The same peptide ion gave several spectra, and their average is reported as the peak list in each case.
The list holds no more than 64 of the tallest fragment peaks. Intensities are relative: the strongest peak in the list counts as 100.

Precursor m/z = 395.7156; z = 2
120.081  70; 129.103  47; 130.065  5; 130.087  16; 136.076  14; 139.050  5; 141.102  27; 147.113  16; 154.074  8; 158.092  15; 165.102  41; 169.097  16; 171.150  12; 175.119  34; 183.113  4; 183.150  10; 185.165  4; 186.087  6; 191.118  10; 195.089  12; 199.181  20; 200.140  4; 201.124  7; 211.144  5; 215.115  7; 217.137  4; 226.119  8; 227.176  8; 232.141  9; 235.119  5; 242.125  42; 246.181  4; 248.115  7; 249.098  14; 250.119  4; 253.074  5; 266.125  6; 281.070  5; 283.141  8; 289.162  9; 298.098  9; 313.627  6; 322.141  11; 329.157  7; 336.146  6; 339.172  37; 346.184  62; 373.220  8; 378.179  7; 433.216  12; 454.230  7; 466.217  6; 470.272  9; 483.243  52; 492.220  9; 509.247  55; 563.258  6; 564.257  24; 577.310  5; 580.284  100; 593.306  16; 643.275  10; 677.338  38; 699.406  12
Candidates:
* ILMSGGGR: highly likely, 90%
* LPANYGR: less likely, 10%
Different peptides fit this precursor.
Calculated mass: 789.4167 Da; Share of listed intensity explained: 26%; Taxon: Escherichia coli
Assigned peaks (first sequence):
mz,ion
158.092,y1-NH3
175.119,y1
199.181,a2
215.115,y2-NH3
227.176,b2
232.141,y2
289.162,y3
329.157,y4-NH3
339.172,y7(2+)
346.184,y4
433.216,y5
564.257,y6
677.338,y7

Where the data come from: The biological source of the sample is Escherichia coli. Fragmentation used: HCD.